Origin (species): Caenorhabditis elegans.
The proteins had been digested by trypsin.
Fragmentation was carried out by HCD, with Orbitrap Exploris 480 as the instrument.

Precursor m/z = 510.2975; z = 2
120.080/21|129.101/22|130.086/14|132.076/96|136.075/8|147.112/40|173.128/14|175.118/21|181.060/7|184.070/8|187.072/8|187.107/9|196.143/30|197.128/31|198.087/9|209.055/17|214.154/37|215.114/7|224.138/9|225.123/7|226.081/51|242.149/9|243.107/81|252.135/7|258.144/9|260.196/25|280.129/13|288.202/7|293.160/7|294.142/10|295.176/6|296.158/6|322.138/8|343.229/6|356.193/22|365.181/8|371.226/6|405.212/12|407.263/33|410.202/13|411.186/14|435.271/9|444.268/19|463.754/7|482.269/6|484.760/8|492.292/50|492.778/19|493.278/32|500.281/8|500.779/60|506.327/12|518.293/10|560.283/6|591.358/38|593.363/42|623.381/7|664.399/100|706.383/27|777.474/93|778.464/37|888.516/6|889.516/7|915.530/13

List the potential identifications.
NQLASVFLK
Confidence: 99%

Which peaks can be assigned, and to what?
120.080 [immonium F], 129.101 [y1-H2O], 130.086 [y1-NH3], 147.112 [y1], 187.107 [int. SV], 214.154 [int. QL-CO], 215.114 [a2], 226.081 [b2-NH3], 242.149 [int. QL], 243.107 [b2], 258.144 [int. ASV], 260.196 [y2], 356.193 [b3], 371.226 [int. LASV], 405.212 [int. ASVF], 407.263 [y3], 410.202 [b4-NH3], 444.268 [y8-H2O²⁺], 506.327 [y4], 593.363 [y5], 664.399 [y6], 888.516 [y8-NH3]

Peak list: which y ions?
y1, y2, y3, y4, y5 and y6.

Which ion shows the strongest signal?
For m/z 664.399, the assignment is y6: the last 6 residues (ASVFLK), charge 1+.